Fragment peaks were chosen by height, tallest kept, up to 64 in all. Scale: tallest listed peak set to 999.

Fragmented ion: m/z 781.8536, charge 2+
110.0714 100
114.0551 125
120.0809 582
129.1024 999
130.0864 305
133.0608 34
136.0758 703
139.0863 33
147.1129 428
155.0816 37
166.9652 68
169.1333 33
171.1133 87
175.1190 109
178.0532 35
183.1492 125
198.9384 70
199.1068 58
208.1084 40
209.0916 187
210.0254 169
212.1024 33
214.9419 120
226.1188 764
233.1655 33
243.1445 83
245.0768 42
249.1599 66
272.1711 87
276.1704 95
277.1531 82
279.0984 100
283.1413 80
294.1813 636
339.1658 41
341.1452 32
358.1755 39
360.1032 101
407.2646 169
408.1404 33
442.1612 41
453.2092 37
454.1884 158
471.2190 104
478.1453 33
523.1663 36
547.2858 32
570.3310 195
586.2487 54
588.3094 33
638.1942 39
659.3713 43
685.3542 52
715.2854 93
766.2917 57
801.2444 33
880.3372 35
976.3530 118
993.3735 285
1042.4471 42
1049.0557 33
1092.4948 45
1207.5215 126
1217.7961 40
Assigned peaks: y1 +K 147.11, y2 +F 294.18, y3 +L 407.26, y4 +Y 570.33, y5 +D 685.35, y8 +DEY 1092.49, y9 +D 1207.52, b1 +[Acetyl]-A 114.06, b4 +NKD 471.22, b5 +D 586.25, b6 +E 715.29, b8 +YD 993.37, y1-H2O 129.10, y1-NH3 130.09, y2-H2O 276.17, y2-NH3 277.15, b3-NH3 339.17, b4-H2O 453.21, b4-NH3 454.19, b8-NH3 976.35, internal-NK 243.14, internal-DE 245.08, internal-YD 279.10, internal-DDE 360.10, internal-DEY 408.14, internal-YDY 442.16, internal-DDEY 523.17, imm. F 120.08, imm. Y 136.08
Best hit: [Acetyl]-ANKDDEYDYLFK (0.99)
Share of listed intensity explained: 67% | Bonds covered: 10 of 11 | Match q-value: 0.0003 | Protein: Putative ras-related protein rab-11a (A0A4D5RYG6) | Position in protein: 2-13 | Species: Ixodes scapularis | Measured neutral mass: 1561.693 Da

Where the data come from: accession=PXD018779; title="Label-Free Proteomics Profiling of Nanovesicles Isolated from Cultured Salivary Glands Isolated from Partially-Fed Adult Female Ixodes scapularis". Organism(s): Ixodes scapularis. Recorded for this sample: material: salivary gland extracellular vesicles; time: partially fed adult female, 24 hours ex vivo culture; medium: L15C300 vesicle-free medium; extract: sucrose gradient vesicle fraction. Proteins were digested with trypsin. The spectra were recorded on Q Exactive HF.